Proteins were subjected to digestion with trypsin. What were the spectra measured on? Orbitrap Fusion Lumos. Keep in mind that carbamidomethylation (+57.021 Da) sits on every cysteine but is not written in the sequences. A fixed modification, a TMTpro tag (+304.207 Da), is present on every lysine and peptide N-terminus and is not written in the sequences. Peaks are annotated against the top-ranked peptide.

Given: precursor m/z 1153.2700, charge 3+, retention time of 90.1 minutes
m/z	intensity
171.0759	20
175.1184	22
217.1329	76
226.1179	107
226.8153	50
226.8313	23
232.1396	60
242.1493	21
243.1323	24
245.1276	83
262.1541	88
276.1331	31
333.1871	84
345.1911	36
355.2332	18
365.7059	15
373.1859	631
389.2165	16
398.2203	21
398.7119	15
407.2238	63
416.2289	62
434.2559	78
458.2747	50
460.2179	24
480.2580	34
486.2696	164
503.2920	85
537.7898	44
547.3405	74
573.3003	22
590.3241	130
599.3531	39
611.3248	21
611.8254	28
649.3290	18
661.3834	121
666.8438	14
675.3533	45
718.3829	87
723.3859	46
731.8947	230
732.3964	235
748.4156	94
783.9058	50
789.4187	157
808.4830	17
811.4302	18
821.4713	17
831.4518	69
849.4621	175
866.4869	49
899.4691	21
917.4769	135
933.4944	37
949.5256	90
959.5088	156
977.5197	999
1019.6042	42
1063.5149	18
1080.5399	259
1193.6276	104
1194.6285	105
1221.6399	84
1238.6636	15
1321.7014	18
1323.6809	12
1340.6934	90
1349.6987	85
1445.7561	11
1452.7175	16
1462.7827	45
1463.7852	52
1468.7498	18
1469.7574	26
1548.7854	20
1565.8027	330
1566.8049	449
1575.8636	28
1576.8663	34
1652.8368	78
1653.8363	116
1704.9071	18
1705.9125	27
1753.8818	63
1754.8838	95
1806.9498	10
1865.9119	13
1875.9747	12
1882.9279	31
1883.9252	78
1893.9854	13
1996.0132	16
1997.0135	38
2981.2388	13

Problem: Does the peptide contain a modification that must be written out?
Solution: None.

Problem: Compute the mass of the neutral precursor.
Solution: From (m/z − 1.00728) × 3 we get 3456.788 Da.

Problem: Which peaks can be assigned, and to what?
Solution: 175.1184 [y1 +R], 232.1396 [y2 +G], 333.1871 [y3 +T], 503.2920 [y5 +GL], 590.3241 [y6 +S], 718.3829 [y7 +Q], 789.4187 [y8 +A], 917.4769 [y9 +Q], 1080.5399 [y10 +Y], 1193.6276 [y11 +I], 1340.6934 [y12 +F], 1468.7498 [y13 +Q], 1565.8027 [y14 +P], 1652.8368 [y15 +S], 1753.8818 [y16 +T], 1882.9279 [y17 +E], 1996.0132 [y18 +L], 434.2559 [b1 +E], 547.3405 [b2 +L], 661.3834 [b3 +N], 748.4156 [b4 +S], 849.4621 [b5 +T], 977.5197 [b6 +Q], 1221.6399 [b8 +PF], 1349.6987 [b9 +Q], 1462.7827 [b10 +L], 1575.8636 [b11 +L], 1704.9071 [b12 +E], 486.2696 [y5-NH3], 573.3003 [y6-NH3], 899.4691 [y9-H2O], 1063.5149 [y10-NH3], 1548.7854 [y14-NH3], 1865.9119 [y17-NH3], 831.4518 [b5-H2O], 959.5088 [b6-H2O], 1445.7561 [b10-NH3], 1875.9747 [b14-NH3], 821.4713 [a5], 949.5256 [a6], 1321.7014 [a9], 217.1329 [int(PF-CO)], 226.1179 [int(QP)], 242.1493 [int(QL)], 243.1323 [int(LE)], 245.1276 [int(PF)], 276.1331 [int(FQ)], 355.2332 [int(QLL)], 373.1859 [int(QPF)], 389.2165 [int(FQL)], 460.2179 [int(SPQF)], 599.3531 [int(PFQLL)], 649.3290 [int(PQFIY)], 1194.6285 [y11 isotope], 1463.7852 [b10 isotope], 1469.7574 [y13 isotope], 1566.8049 [y14 isotope], 1576.8663 [b11 isotope], 1653.8363 [y15 isotope], 1705.9125 [b12 isotope], 1754.8838 [y16 isotope]

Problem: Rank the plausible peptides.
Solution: ELNSTQPFQLLETSPQFIYQAQSGLTGR
Confidence: 0.99

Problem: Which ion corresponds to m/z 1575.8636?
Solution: Peak at m/z 1575.8636, assigned b11: the first 11 residues (ELNSTQPFQLL), charge 1+.

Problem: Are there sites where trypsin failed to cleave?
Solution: No.

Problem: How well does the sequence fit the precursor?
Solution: Error +0.9 ppm vs. calculated m/z 1153.2689.

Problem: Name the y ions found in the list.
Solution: y1, y2, y3, y5, y6, y7, y8, y9, y10, y11, y12, y13, y14, y15, y16, y17 and y18.